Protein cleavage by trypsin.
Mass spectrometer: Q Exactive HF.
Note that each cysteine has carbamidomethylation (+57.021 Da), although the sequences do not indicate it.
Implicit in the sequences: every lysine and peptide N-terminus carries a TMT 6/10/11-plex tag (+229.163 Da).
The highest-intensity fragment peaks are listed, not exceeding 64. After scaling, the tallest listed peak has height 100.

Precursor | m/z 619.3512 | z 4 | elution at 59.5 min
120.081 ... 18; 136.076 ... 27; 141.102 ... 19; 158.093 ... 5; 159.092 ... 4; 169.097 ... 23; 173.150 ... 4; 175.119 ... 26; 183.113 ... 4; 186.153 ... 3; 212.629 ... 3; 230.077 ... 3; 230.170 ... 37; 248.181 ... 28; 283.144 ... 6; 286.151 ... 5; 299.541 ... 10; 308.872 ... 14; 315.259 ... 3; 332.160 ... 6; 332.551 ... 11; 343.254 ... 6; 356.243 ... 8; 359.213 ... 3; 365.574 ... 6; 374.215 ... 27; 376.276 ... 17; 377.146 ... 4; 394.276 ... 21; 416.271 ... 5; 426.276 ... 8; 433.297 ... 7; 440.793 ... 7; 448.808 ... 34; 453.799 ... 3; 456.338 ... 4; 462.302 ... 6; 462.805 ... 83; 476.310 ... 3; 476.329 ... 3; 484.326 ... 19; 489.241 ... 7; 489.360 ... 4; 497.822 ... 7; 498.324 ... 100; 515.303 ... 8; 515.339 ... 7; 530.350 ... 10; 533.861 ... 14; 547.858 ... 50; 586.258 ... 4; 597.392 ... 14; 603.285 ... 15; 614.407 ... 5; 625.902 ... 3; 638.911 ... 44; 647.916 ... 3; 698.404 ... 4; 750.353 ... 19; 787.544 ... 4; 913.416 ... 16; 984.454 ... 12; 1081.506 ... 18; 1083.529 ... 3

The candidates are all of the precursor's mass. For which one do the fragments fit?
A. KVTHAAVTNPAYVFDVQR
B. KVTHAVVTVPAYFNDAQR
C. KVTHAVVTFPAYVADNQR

B fits best.

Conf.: high
Fragment assignments:
175.119: y1+
374.215: y3+
489.241: y4+
603.285: y5+
750.353: y6+
913.416: y7+
984.454: y8+
1081.506: y9+
787.544: b3+
394.276: b3++
462.805: b4++
308.872: b4+++
498.324: b5++
332.551: b5+++
547.858: b6++
365.574: b6+++
597.392: b7++
647.916: b8++
158.093: y1-NH3+
286.151: y2-NH3+
586.258: y5-NH3+
453.799: b4-H2O++
638.911: b8-H2O++
141.102: internal PA-CO
169.097: internal PA
230.077: internal ND
332.160: internal PAY
377.146: internal FND
120.081: imm F
136.076: imm Y
230.170: intact tag